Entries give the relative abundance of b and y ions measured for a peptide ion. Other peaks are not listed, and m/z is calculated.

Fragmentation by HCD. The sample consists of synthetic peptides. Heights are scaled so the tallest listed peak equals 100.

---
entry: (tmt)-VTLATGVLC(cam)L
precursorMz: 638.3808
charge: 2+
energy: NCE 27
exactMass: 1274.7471
data:
- {Mz: 132.102, y: 2, ion: "y1"}
- {Mz: 292.133, y: 98, ion: "y2"}
- {Mz: 329.239, y: 2, ion: "b1"}
- {Mz: 405.217, y: 25, ion: "y3"}
- {Mz: 430.286, y: 1, ion: "b2"}
- {Mz: 543.370, y: 4, ion: "b3"}
- {Mz: 561.307, y: 1, ion: "y5"}
- {Mz: 614.407, y: 16, ion: "b4"}
- {Mz: 662.354, y: 2, ion: "y6"}
- {Mz: 715.455, y: 11, ion: "b5"}
- {Mz: 772.477, y: 48, ion: "b6"}
- {Mz: 871.545, y: 100, ion: "b7"}
- {Mz: 984.629, y: 92, ion: "b8"}
- {Mz: 1144.660, y: 2, ion: "b9"}

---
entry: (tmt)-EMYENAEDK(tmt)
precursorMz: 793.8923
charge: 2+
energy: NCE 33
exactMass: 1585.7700
data:
- {Mz: 359.213, y: 42, ion: "b1"}
- {Mz: 376.276, y: 100, ion: "y1"}
- {Mz: 490.253, y: 28, ion: "b2"}
- {Mz: 491.303, y: 19, ion: "y2"}
- {Mz: 620.345, y: 12, ion: "y3"}
- {Mz: 653.317, y: 14, ion: "b3"}
- {Mz: 691.382, y: 13, ion: "y4"}
- {Mz: 782.359, y: 26, ion: "b4"}
- {Mz: 805.425, y: 24, ion: "y5"}
- {Mz: 896.402, y: 16, ion: "b5"}
- {Mz: 934.468, y: 11, ion: "y6"}
- {Mz: 967.439, y: 9, ion: "b6"}
- {Mz: 1096.482, y: 16, ion: "b7"}
- {Mz: 1097.531, y: 11, ion: "y7"}
- {Mz: 1211.509, y: 45, ion: "b8"}
- {Mz: 1228.572, y: 14, ion: "y8"}

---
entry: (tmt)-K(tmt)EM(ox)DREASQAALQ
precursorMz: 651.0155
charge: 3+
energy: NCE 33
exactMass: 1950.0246
data:
- {Mz: 147.076, y: 66, ion: "y1"}
- {Mz: 260.160, y: 35, ion: "y2"}
- {Mz: 331.198, y: 2, ion: "y3"}
- {Mz: 358.739, y: 2, ion: "b2(2+)"}
- {Mz: 402.235, y: 1, ion: "y4"}
- {Mz: 489.770, y: 4, ion: "b4(2+)"}
- {Mz: 632.342, y: 2, ion: "b6(2+)"}
- {Mz: 711.377, y: 2, ion: "b8(2+)"}
- {Mz: 775.406, y: 12, ion: "b9(2+)"}
- {Mz: 810.924, y: 36, ion: "b10(2+)"}
- {Mz: 846.443, y: 100, ion: "b11(2+)"}
- {Mz: 902.985, y: 36, ion: "b12(2+)"}
- {Mz: 973.506, y: 1, ion: "y9"}
- {Mz: 978.533, y: 1, ion: "b4"}

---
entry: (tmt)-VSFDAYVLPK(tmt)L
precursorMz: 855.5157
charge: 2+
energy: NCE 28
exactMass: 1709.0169
data:
- {Mz: 329.239, y: 30, ion: "b1"}
- {Mz: 416.271, y: 10, ion: "b2"}
- {Mz: 489.360, y: 2, ion: "y2"}
- {Mz: 563.339, y: 8, ion: "b3"}
- {Mz: 586.413, y: 100, ion: "y3"}
- {Mz: 678.366, y: 43, ion: "b4"}
- {Mz: 699.497, y: 26, ion: "y4"}
- {Mz: 749.403, y: 12, ion: "b5"}
- {Mz: 789.968, y: 25, ion: "b10(2+)"}
- {Mz: 798.565, y: 11, ion: "y5"}
- {Mz: 912.466, y: 13, ion: "b6"}
- {Mz: 961.628, y: 7, ion: "y6"}
- {Mz: 1011.535, y: 18, ion: "b7"}
- {Mz: 1032.666, y: 20, ion: "y7"}
- {Mz: 1124.619, y: 25, ion: "b8"}
- {Mz: 1147.692, y: 4, ion: "y8"}
- {Mz: 1294.761, y: 2, ion: "y9"}
- {Mz: 1381.793, y: 8, ion: "y10"}

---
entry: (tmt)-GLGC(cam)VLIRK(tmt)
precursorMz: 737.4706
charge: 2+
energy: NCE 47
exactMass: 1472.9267
data:
- {Mz: 287.192, y: 83, ion: "b1"}
- {Mz: 376.276, y: 85, ion: "y1"}
- {Mz: 400.276, y: 34, ion: "b2"}
- {Mz: 429.310, y: 4, ion: "y5(2+)"}
- {Mz: 457.297, y: 31, ion: "b3"}
- {Mz: 532.377, y: 10, ion: "y2"}
- {Mz: 617.328, y: 100, ion: "b4"}
- {Mz: 645.461, y: 6, ion: "y3"}
- {Mz: 716.396, y: 68, ion: "b5"}
- {Mz: 758.545, y: 3, ion: "y4"}
- {Mz: 829.480, y: 49, ion: "b6"}
- {Mz: 857.613, y: 4, ion: "y5"}
- {Mz: 942.564, y: 18, ion: "b7"}
- {Mz: 1017.644, y: 3, ion: "y6"}
- {Mz: 1074.666, y: 10, ion: "y7"}

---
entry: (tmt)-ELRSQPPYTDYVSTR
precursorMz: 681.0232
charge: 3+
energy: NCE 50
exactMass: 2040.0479
data:
- {Mz: 175.119, y: 94, ion: "y1"}
- {Mz: 276.167, y: 15, ion: "y2"}
- {Mz: 314.703, y: 33, ion: "b3(2+)"}
- {Mz: 358.219, y: 16, ion: "b4(2+)"}
- {Mz: 359.213, y: 100, ion: "b1"}
- {Mz: 363.199, y: 16, ion: "y3"}
- {Mz: 422.248, y: 53, ion: "b5(2+)"}
- {Mz: 462.267, y: 15, ion: "y4"}
- {Mz: 470.774, y: 27, ion: "b6(2+)"}
- {Mz: 472.297, y: 49, ion: "b2"}
- {Mz: 519.301, y: 20, ion: "b7(2+)"}
- {Mz: 600.832, y: 8, ion: "b8(2+)"}
- {Mz: 625.330, y: 71, ion: "y5"}
- {Mz: 628.398, y: 8, ion: "b3"}
- {Mz: 651.356, y: 4, ion: "b9(2+)"}
- {Mz: 708.870, y: 29, ion: "b10(2+)"}
- {Mz: 715.430, y: 34, ion: "b4"}
- {Mz: 740.357, y: 10, ion: "y6"}
- {Mz: 841.405, y: 12, ion: "y7"}
- {Mz: 843.489, y: 10, ion: "b5"}
- {Mz: 1004.468, y: 13, ion: "y8"}
- {Mz: 1101.521, y: 14, ion: "y9"}
- {Mz: 1198.574, y: 8, ion: "y10"}
- {Mz: 1413.664, y: 2, ion: "y12"}
- {Mz: 1416.732, y: 4, ion: "b10"}

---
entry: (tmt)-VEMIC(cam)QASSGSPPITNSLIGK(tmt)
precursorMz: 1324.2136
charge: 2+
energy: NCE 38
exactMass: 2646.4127
data:
- {Mz: 329.239, y: 35, ion: "b1"}
- {Mz: 376.276, y: 36, ion: "y1"}
- {Mz: 433.297, y: 100, ion: "y2"}
- {Mz: 458.281, y: 80, ion: "b2"}
- {Mz: 546.381, y: 44, ion: "y3"}
- {Mz: 589.322, y: 98, ion: "b3"}
- {Mz: 634.892, y: 14, ion: "y10(2+)"}
- {Mz: 659.465, y: 18, ion: "y4"}
- {Mz: 702.406, y: 68, ion: "b4"}
- {Mz: 746.497, y: 28, ion: "y5"}
- {Mz: 860.540, y: 18, ion: "y6"}
- {Mz: 862.436, y: 33, ion: "b5"}
- {Mz: 961.588, y: 25, ion: "y7"}
- {Mz: 973.514, y: 6, ion: "y17(2+)"}
- {Mz: 990.495, y: 63, ion: "b6"}
- {Mz: 1061.532, y: 33, ion: "b7"}
- {Mz: 1074.672, y: 4, ion: "y8"}
- {Mz: 1148.564, y: 14, ion: "b8"}
- {Mz: 1171.725, y: 11, ion: "y9"}
- {Mz: 1235.596, y: 7, ion: "b9"}
- {Mz: 1268.778, y: 59, ion: "y10"}
- {Mz: 1292.618, y: 12, ion: "b10"}
- {Mz: 1355.810, y: 5, ion: "y11"}
- {Mz: 1379.650, y: 28, ion: "b11"}
- {Mz: 1412.831, y: 4, ion: "y12"}
- {Mz: 1499.863, y: 4, ion: "y13"}
- {Mz: 1586.895, y: 3, ion: "y14"}

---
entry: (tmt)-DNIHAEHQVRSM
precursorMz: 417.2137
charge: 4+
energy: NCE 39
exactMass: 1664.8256
data:
- {Mz: 150.058, y: 5, ion: "y1"}
- {Mz: 237.090, y: 6, ion: "y2"}
- {Mz: 345.197, y: 51, ion: "b1"}
- {Mz: 349.512, y: 3, ion: "b7(3+)"}
- {Mz: 355.195, y: 47, ion: "b4(2+)"}
- {Mz: 365.510, y: 1, ion: "y9(3+)"}
- {Mz: 379.192, y: 11, ion: "y6(2+)"}
- {Mz: 390.714, y: 17, ion: "b5(2+)"}
- {Mz: 392.198, y: 2, ion: "b8(3+)"}
- {Mz: 393.191, y: 16, ion: "y3"}
- {Mz: 455.235, y: 15, ion: "b6(2+)"}
- {Mz: 459.240, y: 100, ion: "b2"}
- {Mz: 477.255, y: 1, ion: "b10(3+)"}
- {Mz: 479.232, y: 4, ion: "y8(2+)"}
- {Mz: 492.260, y: 30, ion: "y4"}
- {Mz: 523.764, y: 4, ion: "b7(2+)"}
- {Mz: 547.762, y: 4, ion: "y9(2+)"}
- {Mz: 572.324, y: 47, ion: "b3"}
- {Mz: 587.794, y: 1, ion: "b8(2+)"}
- {Mz: 604.304, y: 4, ion: "y10(2+)"}
- {Mz: 620.318, y: 24, ion: "y5"}
- {Mz: 709.383, y: 7, ion: "b4"}
- {Mz: 757.377, y: 7, ion: "y6"}
- {Mz: 780.420, y: 4, ion: "b5"}
- {Mz: 886.420, y: 4, ion: "y7"}
- {Mz: 909.463, y: 5, ion: "b6"}
- {Mz: 957.457, y: 4, ion: "y8"}

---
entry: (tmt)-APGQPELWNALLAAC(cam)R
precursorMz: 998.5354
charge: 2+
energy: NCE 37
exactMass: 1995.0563
data:
- {Mz: 175.119, y: 16, ion: "y1"}
- {Mz: 301.207, y: 100, ion: "b1"}
- {Mz: 335.150, y: 5, ion: "y2"}
- {Mz: 398.260, y: 4, ion: "b2"}
- {Mz: 406.187, y: 7, ion: "y3"}
- {Mz: 455.282, y: 12, ion: "b3"}
- {Mz: 477.224, y: 13, ion: "y4"}
- {Mz: 583.340, y: 46, ion: "b4"}
- {Mz: 590.308, y: 11, ion: "y5"}
- {Mz: 594.321, y: 3, ion: "y10(2+)"}
- {Mz: 703.392, y: 10, ion: "y6"}
- {Mz: 707.369, y: 2, ion: "y12(2+)"}
- {Mz: 774.429, y: 12, ion: "y7"}
- {Mz: 809.435, y: 13, ion: "b6"}
- {Mz: 848.435, y: 5, ion: "y15(2+)"}
- {Mz: 888.472, y: 18, ion: "y8"}
- {Mz: 922.520, y: 15, ion: "b7"}
- {Mz: 1074.551, y: 22, ion: "y9"}
- {Mz: 1108.599, y: 4, ion: "b8"}
- {Mz: 1187.635, y: 18, ion: "y10"}
- {Mz: 1222.642, y: 3, ion: "b9"}
- {Mz: 1293.679, y: 4, ion: "b10"}
- {Mz: 1316.678, y: 5, ion: "y11"}
- {Mz: 1406.763, y: 3, ion: "b11"}
- {Mz: 1413.731, y: 54, ion: "y12"}
- {Mz: 1519.847, y: 1, ion: "b12"}
- {Mz: 1541.789, y: 2, ion: "y13"}
- {Mz: 1598.811, y: 5, ion: "y14"}
- {Mz: 1695.864, y: 37, ion: "y15"}
- {Mz: 1821.952, y: 2, ion: "b15"}